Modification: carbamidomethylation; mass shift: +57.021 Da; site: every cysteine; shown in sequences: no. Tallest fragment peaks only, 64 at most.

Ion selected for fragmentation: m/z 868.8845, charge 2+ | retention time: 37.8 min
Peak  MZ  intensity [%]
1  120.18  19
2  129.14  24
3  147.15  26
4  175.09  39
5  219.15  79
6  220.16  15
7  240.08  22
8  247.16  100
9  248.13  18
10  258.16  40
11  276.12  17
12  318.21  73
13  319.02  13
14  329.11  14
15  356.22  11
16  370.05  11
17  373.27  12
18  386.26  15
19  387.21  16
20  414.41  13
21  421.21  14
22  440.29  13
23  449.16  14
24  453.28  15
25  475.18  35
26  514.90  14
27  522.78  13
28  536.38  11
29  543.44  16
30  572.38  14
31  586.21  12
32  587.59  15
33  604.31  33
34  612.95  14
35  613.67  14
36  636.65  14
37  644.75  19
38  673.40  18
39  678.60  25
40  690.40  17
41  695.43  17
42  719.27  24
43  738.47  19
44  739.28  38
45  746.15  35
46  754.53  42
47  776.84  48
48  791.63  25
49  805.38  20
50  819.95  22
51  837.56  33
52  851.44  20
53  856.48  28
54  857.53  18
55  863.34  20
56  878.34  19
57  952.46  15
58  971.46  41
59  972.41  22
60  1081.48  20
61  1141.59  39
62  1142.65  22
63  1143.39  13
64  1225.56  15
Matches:
* VFAMM[+15.9949]GIDHDEAQEK: 95%
Chemical formula: C73H113N19O26S2
Precursor error: -0.1 ppm
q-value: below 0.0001
Protein: Aspartate--tRNA(Asp/Asn) ligase (aspS, A0QWN3)
Residues the ladder does not order: V1-F2, G6-I7, A12-Q13
Fragment assignments:
F immonium	120.18
y1-H2O	129.14
y1	147.15
a2	219.15
b2	247.16
y2-H2O	258.16
y2	276.12
b3	318.21
y3-H2O	386.26
y3-NH3	387.21
a4	421.21
b4	449.16
y4	475.18
y5	604.31
y11²⁺	644.75
y6	719.27
y13²⁺	746.15
y7	856.48
y7+i	857.53
b8-H2O	863.34
y8	971.46
y8+i	972.41
y10	1141.59
y10+i	1142.65

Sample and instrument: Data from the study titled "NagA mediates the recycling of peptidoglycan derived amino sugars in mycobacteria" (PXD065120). Sample from Mycolicibacterium smegmatis. Sample details: material: whole cells; medium: Middlebrook 7H9; time: mid-exponential phase (OD600 0.8); genotype: wild type. The proteins were cleaved with trypsin. Source instrument: Orbitrap Fusion. Fragment tolerance: 0.5 m/z.